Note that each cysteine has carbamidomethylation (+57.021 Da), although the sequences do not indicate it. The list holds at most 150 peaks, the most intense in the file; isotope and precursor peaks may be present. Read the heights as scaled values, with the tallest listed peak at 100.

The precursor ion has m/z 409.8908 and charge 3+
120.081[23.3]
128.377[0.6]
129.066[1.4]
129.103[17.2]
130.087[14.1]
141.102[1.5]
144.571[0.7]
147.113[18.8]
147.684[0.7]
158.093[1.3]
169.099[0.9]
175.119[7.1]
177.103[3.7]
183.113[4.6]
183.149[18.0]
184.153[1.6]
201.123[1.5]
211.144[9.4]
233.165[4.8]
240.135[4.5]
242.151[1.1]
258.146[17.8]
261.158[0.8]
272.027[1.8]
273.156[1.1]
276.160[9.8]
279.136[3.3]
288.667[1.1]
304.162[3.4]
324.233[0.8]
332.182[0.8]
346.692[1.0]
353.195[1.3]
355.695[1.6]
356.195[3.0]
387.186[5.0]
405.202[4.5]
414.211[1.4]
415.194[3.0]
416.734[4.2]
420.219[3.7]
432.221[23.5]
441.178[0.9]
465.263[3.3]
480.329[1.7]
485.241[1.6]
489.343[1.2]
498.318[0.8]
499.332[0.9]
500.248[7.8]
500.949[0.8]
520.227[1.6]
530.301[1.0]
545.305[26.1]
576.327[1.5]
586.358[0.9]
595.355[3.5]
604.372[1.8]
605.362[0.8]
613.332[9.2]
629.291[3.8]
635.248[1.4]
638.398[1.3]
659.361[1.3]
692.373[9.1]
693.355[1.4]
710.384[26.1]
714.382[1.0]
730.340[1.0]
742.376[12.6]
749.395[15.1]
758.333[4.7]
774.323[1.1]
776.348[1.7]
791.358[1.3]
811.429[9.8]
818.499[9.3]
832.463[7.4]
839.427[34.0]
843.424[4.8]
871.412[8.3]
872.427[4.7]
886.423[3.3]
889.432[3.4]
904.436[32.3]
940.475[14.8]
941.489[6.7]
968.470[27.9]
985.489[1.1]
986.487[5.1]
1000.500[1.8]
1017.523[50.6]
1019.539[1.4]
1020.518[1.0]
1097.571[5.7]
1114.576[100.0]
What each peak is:
129.103,y1-H2O
130.087,y1-NH3
147.113,y1
183.149,a2
184.153,a2 M+1
211.144,b2
258.146,y2-H2O
276.160,y2
324.233,b3
387.186,y3-H2O
405.202,y3
480.329,internal-PLLR
500.248,internal-LRDD
520.227,y4
595.355,internal-PLLRD
635.248,y5
710.384,internal-PLLRDD
774.323,y6-NH3
791.358,y6
886.423,y7-H2O
904.436,y7
1000.500,y8-NH3
1017.523,y8
1114.576,y9
Match: IPLLRDDEEK (prob. 0.99)
Chemical formula: C53H90N14O19
Calculated mass: 1226.6507 Da
Error: -0.1 ppm
Intensity explained: 49%
Cleavages seen: 9 of 9
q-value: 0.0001
Measured neutral mass: 1226.651 Da
Order taken from the database: none

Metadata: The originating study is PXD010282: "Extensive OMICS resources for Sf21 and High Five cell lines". The study covers Spodoptera frugiperda and Trichoplusia ni. Sample conditions: strain: High Five; material: cells; extract: tryptic peptides, high pH reversed-phase prefractionated; method: MaxQuant Andromeda peak list, HCD FTMS. Protease: trypsin. Fragment m/z values are singly charged equivalents where a charge could be assigned, and as recorded otherwise.